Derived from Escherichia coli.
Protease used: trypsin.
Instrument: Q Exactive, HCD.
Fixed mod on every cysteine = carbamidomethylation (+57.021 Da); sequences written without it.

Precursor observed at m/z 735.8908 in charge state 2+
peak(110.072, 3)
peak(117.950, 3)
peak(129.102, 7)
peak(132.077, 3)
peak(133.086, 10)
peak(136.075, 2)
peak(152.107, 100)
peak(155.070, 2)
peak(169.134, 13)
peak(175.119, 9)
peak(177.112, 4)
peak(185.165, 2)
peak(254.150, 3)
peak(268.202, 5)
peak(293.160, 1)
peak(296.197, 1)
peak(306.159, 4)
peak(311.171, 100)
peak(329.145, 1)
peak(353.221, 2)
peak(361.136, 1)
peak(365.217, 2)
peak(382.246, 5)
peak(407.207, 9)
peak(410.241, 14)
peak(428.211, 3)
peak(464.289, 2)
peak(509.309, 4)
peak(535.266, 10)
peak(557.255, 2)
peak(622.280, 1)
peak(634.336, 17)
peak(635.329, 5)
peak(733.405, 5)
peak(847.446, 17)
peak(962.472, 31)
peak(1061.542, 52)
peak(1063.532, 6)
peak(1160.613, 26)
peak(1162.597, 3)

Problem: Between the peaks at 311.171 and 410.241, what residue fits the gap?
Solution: The step is 99.070; valine (V) has residue mass 99.068 and matches it.

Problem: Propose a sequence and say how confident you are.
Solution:
- GGK[Crotonyl]VVDNVVQTMR - 99%

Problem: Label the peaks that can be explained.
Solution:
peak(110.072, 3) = ?
peak(117.950, 3) = ?
peak(129.102, 7) = ?
peak(132.077, 3) = ?
peak(133.086, 10) = ?
peak(136.075, 2) = ?
peak(152.107, 100) = ?
peak(155.070, 2) = ?
peak(169.134, 13) = ?
peak(175.119, 9) = y1+
peak(177.112, 4) = ?
peak(185.165, 2) = ?
peak(254.150, 3) = internal GK[Crotonyl]
peak(268.202, 5) = internal K[Crotonyl]V-CO
peak(293.160, 1) = b3-H2O+
peak(296.197, 1) = internal K[Crotonyl]V
peak(306.159, 4) = y2+
peak(311.171, 100) = b3+
peak(329.145, 1) = internal VDN
peak(353.221, 2) = internal GK[Crotonyl]V
peak(361.136, 1) = ?
peak(365.217, 2) = ?
peak(382.246, 5) = a4+
peak(407.207, 9) = y3+
peak(410.241, 14) = b4+
peak(428.211, 3) = internal VVDN
peak(464.289, 2) = ?
peak(509.309, 4) = b5+
peak(535.266, 10) = y4+
peak(557.255, 2) = ?
peak(622.280, 1) = ?
peak(634.336, 17) = y5+
peak(635.329, 5) = ?
peak(733.405, 5) = y6+
peak(847.446, 17) = y7+
peak(962.472, 31) = y8+
peak(1061.542, 52) = y9+
peak(1063.532, 6) = ?
peak(1160.613, 26) = y10+
peak(1162.597, 3) = ?

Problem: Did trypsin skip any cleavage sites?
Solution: The peptide contains none.

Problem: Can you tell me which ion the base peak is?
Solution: m/z 311.171 represents b3+, namely the first 3 residues (GGK), charge 1+.

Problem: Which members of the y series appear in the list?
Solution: y1, y2, y3, y4, y5, y6, y7, y8, y9 and y10.

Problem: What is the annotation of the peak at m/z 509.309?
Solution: Assignment for m/z 509.309: b5+, i.e. the first 5 residues (GGKVV), charge 1+.